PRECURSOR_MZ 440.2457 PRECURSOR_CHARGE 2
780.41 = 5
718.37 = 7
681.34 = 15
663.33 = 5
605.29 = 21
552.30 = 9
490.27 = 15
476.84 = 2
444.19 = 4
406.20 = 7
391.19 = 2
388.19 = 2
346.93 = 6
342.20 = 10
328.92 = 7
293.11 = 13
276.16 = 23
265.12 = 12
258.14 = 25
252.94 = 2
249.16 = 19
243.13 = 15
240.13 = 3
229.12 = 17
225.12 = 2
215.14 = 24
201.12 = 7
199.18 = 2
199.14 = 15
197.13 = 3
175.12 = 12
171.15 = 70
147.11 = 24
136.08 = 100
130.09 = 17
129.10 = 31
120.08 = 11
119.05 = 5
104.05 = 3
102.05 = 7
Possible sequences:
1. VVEIYEK [almost certain, 99%]
Chemical formula: C41H66N8O13
Calculated mass: 878.4749 Da
Error: +2.2 ppm
Bond coverage: 5 of 6
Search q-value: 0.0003
From protein: Acetyltransferase, GNAT family (FUT82_00165, A0A0B7GYB2)
Position in protein: 13-19
Precursor neutral mass: 878.477 Da
Order not fixed by the main ion series: I4-Y5
Peak identities:
immonium E: 102.05
y1-H2O: 129.10
y1-NH3: 130.09
immonium Y: 136.08
y1: 147.11
a2: 171.15
b2: 199.14
internal-VE-CO: 201.12
internal-EI-CO: 215.14
internal-EI-H2O: 225.12
internal-VE: 229.12
internal-EI: 243.13
y2-H2O: 258.14
internal-YE-CO: 265.12
y2: 276.16
internal-YE: 293.11
internal-VEI: 342.20
internal-EIY-H2O: 388.19
internal-EIY: 406.20
y4: 552.30
y5-H2O: 663.33
y5: 681.34
y6: 780.41

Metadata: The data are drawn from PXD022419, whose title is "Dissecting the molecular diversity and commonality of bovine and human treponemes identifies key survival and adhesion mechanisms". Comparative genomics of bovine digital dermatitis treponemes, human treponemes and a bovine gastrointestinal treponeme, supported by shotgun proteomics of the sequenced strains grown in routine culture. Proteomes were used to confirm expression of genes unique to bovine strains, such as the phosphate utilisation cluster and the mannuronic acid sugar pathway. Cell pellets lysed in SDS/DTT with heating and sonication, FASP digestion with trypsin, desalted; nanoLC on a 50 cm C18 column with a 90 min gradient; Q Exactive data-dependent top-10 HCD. Experimental condition: material: cell pellet. The enzyme used for digestion was trypsin. Measurements were performed with Q Exactive as the instrument.